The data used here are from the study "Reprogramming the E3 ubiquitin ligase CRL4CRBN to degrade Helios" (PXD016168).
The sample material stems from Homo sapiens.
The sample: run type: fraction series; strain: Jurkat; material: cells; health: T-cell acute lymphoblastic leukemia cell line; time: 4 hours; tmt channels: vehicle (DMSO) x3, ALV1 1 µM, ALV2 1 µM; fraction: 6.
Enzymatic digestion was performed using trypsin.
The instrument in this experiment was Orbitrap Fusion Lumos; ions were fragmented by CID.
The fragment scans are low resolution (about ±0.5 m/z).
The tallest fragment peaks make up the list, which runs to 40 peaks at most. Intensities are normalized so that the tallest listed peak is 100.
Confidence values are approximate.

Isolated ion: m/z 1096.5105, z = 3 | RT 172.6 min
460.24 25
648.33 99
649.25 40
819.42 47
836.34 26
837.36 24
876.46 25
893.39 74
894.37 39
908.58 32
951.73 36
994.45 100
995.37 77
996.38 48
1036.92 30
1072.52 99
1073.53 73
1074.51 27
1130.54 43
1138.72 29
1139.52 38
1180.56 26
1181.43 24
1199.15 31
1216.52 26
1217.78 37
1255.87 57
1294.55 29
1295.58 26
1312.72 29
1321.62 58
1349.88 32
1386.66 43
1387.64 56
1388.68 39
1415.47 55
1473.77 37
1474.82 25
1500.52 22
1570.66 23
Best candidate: [TMT6plex]-IGSSNMGPVGSGISGGMGSMNSVTGGMGMGLDR
Certainty: highly likely
Other candidates: none in contention
Modifications: a TMT 6/10/11-plex tag on the N-terminus
Formula: C128[13C]4H224N39[15N]O47S5
Calculated monoisotopic mass: 3286.5076 Da
Matched intensity: 64%
From protein: Myelin expression factor 2 (MYEF2, Q9P2K5)
Residues: 447-479
Taxon: Homo sapiens
Order taken from the database: I1-M6, P8-V9, G10-S11, G12-I13, G15-M20, S22-V23, G26-M27, G28-M29, G30-R33
Labelled peaks: 460.24: y(4), 648.33: y(6) +GM, 836.34: y(8) +GM, 893.39: y(9) +G, 994.45: y(10) +T, 1180.56: y(12) +SV, 1294.55: y(13) +N, 951.73: y(20)++, 1036.92: y(22)++ +GI, 819.42: b(6), 876.46: b(7) +G, 1072.52: b(9) +PV, 1216.52: b(11) +GS, 1386.66: b(13) +GI, 1473.77: b(14) +S, 1138.72: b(23)-H2O++, 1217.78: b(25)-H2O++, 649.25: y(6) isotope, 894.37: y(9) isotope, 995.37: y(10) isotope, 1073.53: b(9) isotope, 1181.43: y(12) isotope, 1295.58: y(13) isotope, 1474.82: b(14) isotope